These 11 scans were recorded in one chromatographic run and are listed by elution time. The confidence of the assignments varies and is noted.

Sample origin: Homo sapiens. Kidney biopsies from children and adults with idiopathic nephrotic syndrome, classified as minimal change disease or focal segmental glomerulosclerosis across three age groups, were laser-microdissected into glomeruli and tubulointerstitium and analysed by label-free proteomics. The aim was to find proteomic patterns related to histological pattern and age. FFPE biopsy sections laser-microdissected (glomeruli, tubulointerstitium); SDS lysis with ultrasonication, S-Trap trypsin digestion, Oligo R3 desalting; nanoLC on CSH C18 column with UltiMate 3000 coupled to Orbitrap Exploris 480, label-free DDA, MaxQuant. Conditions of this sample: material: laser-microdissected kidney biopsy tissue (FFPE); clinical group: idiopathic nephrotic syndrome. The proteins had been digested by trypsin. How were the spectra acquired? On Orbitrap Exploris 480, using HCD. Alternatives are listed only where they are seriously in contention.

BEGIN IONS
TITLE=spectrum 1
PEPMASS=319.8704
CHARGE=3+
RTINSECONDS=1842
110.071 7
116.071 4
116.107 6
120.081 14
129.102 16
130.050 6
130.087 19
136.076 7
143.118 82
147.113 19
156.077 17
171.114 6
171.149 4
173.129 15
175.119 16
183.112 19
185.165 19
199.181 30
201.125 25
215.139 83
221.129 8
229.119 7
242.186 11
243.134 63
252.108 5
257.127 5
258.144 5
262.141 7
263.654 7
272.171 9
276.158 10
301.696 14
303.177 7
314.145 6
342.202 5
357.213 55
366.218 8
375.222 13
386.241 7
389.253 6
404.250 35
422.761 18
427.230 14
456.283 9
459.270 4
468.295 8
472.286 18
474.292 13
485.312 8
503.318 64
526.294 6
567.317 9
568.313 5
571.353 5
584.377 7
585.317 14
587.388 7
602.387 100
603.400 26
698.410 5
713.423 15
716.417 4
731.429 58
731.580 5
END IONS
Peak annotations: none
Rank 1: unidentified

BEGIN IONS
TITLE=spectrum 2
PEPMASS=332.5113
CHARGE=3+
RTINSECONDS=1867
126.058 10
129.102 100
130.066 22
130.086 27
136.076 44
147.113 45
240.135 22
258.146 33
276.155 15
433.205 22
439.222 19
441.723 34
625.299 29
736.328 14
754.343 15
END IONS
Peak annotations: none
Rank 1: no confident match

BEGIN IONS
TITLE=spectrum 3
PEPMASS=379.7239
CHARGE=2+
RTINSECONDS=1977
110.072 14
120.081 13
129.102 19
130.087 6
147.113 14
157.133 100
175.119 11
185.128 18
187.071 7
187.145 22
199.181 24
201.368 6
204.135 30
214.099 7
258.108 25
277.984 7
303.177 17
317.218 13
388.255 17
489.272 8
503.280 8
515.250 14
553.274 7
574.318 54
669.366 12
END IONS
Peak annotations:
147.113: y1
204.135: y2
317.218: y3
388.255: y4
503.280: y5
574.318: y6
185.128: b2
129.102: y1-H2O
130.087: y1-NH3
157.133: a2
187.071: int. AD
258.108: int. ADA
Rank 1: AIADALGK
Assignment confidence: 0.99

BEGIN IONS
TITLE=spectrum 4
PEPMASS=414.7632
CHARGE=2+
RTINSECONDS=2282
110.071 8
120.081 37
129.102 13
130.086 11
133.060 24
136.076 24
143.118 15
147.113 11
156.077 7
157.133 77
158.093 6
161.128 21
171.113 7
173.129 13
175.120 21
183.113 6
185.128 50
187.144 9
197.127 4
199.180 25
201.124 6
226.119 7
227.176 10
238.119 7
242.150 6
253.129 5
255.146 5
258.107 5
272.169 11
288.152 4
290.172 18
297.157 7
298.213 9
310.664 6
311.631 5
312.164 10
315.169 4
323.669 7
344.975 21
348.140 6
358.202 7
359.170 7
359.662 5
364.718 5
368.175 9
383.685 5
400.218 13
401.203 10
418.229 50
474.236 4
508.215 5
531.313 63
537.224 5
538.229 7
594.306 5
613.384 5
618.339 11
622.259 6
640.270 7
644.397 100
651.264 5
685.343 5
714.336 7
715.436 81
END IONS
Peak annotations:
147.113: y1
290.172: y2
418.229: y3
531.313: y4
644.397: y5
715.436: y6
185.128: b2
298.213: b3
129.102: y1-H2O
130.086: y1-NH3
400.218: y3-H2O
401.203: y3-NH3
157.133: a2
199.180: int. LI-CO
227.176: int. LI
242.150: int. IQ
Rank 1: LALIQE(+14.02)K
Assignment confidence: 0.85

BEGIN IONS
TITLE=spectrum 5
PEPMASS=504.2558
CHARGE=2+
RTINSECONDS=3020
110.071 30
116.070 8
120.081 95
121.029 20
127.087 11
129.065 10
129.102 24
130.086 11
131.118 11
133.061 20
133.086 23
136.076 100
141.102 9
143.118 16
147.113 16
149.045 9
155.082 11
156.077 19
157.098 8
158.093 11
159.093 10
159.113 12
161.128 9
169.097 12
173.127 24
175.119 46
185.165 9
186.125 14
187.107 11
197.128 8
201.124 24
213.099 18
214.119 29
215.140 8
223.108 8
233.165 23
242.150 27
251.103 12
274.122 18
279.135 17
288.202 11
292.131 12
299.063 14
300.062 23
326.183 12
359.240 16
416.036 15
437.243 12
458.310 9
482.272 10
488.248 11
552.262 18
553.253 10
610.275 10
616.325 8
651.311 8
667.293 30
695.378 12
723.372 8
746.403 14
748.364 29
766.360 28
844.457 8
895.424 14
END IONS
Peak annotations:
147.113: y1
437.243: y3
552.262: y4
667.293: y5
766.360: y6
129.065: b2
242.150: b3
129.102: y1-H2O
130.086: y1-NH3
748.364: y6-H2O
553.253: b6-H2O
120.081: immonium F
Rank 1: AGLVDDFE(+14.02)K
Assignment confidence: 0.80

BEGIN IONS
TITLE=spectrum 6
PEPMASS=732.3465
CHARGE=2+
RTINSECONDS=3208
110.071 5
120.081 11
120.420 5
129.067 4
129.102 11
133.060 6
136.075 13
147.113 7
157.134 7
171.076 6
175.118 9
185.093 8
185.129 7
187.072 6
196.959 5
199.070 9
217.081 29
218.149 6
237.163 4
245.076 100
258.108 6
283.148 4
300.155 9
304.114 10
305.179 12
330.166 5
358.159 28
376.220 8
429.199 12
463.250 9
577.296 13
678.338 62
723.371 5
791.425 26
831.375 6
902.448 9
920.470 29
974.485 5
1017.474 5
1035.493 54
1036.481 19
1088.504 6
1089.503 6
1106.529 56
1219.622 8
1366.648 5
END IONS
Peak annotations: none
Rank 1: unidentified

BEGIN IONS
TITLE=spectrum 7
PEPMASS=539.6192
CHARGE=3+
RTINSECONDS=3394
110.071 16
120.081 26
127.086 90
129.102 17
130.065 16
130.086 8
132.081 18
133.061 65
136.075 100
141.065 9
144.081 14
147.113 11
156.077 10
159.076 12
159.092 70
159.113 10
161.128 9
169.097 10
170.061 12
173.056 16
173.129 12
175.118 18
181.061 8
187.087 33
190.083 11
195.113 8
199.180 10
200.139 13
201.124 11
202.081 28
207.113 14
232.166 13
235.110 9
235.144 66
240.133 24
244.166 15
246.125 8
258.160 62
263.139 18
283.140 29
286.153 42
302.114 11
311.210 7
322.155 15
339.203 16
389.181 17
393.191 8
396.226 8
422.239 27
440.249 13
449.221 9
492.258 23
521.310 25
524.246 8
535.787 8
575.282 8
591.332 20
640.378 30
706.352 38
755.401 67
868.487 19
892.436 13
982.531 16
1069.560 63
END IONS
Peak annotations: none
Rank 1: no reliable match

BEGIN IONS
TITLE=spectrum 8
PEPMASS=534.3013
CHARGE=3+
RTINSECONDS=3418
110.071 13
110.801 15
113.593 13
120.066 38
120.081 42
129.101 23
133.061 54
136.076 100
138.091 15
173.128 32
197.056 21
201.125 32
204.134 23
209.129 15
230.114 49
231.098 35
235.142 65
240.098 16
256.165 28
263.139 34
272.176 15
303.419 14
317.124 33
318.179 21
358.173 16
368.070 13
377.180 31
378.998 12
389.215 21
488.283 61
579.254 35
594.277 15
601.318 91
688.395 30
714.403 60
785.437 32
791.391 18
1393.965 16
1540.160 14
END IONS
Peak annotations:
204.134: y2
318.179: y3
389.215: y4
488.283: y5
688.395: y7
601.318: b5
714.403: b6
785.437: b7
129.101: y1-H2O
Rank 1: KELSE(+14.02)IAQSIVANGK
Assignment confidence: 0.40
Could also be: KE(+14.02)LSEIAQSIVANGK (prob. 0.40); K(+14.02)ELSEIAQSIVANGK (prob. 0.10)

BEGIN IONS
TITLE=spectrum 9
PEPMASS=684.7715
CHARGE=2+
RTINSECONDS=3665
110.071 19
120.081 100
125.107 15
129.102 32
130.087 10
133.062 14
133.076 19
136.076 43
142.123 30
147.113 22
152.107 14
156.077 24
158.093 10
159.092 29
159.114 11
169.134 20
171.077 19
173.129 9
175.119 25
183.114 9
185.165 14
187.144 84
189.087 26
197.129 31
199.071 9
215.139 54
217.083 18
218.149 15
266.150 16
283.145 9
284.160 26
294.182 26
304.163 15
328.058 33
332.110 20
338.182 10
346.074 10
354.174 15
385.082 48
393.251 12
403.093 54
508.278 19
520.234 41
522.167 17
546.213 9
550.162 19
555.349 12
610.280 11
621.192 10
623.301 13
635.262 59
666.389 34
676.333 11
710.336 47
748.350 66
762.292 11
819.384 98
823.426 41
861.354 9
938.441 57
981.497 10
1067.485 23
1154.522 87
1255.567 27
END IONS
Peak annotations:
175.119: y1
304.163: y2
520.234: y4
635.262: y5
748.350: y6
819.384: y7
346.074: b3
403.093: b4
550.162: b5
621.192: b6
158.093: y1-NH3
328.058: b3-H2O
385.082: b4-H2O
522.167: a5
332.110: int. DSE
120.081: immonium F
Rank 1: C(+39.99)DSGFALDSEER
Assignment confidence: 0.70

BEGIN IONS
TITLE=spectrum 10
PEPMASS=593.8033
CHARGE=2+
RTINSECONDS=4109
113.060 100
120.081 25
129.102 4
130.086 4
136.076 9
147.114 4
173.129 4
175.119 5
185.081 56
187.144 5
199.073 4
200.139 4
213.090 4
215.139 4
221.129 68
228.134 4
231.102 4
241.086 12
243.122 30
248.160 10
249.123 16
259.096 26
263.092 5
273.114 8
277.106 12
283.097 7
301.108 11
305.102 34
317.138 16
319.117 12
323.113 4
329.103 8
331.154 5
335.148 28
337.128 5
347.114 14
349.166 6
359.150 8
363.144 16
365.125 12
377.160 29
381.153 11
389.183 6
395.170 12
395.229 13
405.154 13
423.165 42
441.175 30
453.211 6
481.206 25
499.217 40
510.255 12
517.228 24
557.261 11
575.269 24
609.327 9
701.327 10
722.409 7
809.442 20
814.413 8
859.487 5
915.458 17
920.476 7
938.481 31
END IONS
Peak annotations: none
Rank 1: unidentified

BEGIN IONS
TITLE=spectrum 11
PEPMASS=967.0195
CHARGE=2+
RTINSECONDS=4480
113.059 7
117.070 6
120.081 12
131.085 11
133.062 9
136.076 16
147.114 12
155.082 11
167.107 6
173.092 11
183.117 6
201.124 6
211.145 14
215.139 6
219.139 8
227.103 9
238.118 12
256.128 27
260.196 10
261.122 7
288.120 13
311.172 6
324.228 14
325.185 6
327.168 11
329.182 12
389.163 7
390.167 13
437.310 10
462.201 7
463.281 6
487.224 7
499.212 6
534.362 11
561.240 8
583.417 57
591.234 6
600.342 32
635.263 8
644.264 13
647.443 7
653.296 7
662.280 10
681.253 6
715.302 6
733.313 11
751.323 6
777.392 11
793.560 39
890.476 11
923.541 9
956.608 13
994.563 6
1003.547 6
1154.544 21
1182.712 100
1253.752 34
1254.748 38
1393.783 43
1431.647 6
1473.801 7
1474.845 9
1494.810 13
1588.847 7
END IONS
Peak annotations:
147.114: y1
260.196: y2
583.417: y5
793.560: y7
956.608: y8
1182.712: y10
1253.752: y11
1588.847: y14
173.092: b2
751.323: b8
155.082: b2-H2O
256.128: b3-H2O
327.168: b4-H2O
499.212: b6-H2O
662.280: b7-H2O
733.313: b8-H2O
211.145: int. PL
227.103: int. PE
261.122: int. YP
288.120: int. TAD
324.228: int. LPL
390.167: int. PEY
437.310: int. LPLI
534.362: int. PLPLI
136.076: immonium Y
1254.748: y11 M+1
Rank 1: ATTADGYAPEYPLPLIIK
Assignment confidence: 0.99